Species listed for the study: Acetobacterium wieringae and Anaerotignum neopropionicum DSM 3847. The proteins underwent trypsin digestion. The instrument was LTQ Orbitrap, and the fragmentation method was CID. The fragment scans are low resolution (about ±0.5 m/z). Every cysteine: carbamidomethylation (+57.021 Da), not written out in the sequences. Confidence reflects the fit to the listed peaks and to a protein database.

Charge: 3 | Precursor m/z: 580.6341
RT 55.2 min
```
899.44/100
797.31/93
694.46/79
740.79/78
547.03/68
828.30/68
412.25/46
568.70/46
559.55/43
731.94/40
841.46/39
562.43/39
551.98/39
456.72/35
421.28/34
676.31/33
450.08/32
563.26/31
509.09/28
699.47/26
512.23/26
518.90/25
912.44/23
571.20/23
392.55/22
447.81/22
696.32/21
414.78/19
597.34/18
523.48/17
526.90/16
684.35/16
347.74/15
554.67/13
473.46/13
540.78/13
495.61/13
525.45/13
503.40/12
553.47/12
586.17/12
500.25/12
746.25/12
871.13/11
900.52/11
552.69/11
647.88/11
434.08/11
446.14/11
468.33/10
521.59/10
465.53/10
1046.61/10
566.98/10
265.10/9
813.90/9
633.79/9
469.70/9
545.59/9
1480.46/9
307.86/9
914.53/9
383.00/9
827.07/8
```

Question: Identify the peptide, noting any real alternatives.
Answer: IPFDILEAFM[Oxidation]TDALK
Match confidence: almost certain

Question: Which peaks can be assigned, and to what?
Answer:
mz,ion
347.74,y6++
414.78,b7++
421.28,y7++
446.14,y4
447.81,y8-H2O++
450.08,b8++
456.72,y8++
521.59,y9++
547.03,y5
586.17,b5
597.34,b10++
647.88,b11++
694.46,y6
696.32,b12-H2O++
699.47,b6
731.94,b13-H2O++
740.79,b13++
797.31,b14++
813.90,y14++
828.30,b7
841.46,y7
899.44,b8
900.52,b8 isotope
912.44,y8
1046.61,b9

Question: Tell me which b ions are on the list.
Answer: b5, b6, b7, b8, b9, b10, b11, b13 and b14.

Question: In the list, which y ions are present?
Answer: y4, y5, y6, y7, y8, y9 and y14.